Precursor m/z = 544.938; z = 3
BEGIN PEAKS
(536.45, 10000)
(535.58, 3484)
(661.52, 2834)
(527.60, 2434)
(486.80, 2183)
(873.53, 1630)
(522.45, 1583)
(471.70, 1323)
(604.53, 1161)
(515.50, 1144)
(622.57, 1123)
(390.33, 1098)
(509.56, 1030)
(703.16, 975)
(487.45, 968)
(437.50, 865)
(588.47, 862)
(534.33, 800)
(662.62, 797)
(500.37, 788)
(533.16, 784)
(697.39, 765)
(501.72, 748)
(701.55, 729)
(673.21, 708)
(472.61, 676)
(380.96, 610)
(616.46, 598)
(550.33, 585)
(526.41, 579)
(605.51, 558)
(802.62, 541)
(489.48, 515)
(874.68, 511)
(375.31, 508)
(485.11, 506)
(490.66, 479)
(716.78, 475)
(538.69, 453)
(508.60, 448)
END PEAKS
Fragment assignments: y3 390.33, y4 489.48, y5 604.53, y6 661.52, y7++ 380.96, y9++ 509.56, y13++ 716.78, b6 616.46, b7 802.62, b8 873.53, b8++ 437.50, b9++ 486.80, b10++ 515.50, b12++ 622.57, a6 588.47, y5 isotope 605.51, y6 isotope 662.62, b8 isotope 874.68
Peptide matches: {"SNVDSIWAVGDVTNR": "99%"}
PTMs: none
Formula: C69H109N21O25
Monoisotopic mass: 1631.7903 Da
Share of listed intensity explained: 38%
Observed mass: 1631.792 Da

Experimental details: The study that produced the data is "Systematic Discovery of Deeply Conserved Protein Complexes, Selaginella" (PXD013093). This sample is of Selaginella moellendorffii origin. Experimental condition: run type: fraction series; material: green tissue; extract: native protein extract, size exclusion chromatography; fraction: SEC fraction 23. Protein cleavage by trypsin. Source instrument: Orbitrap Fusion Lumos. Fragment tolerance: 0.5 m/z.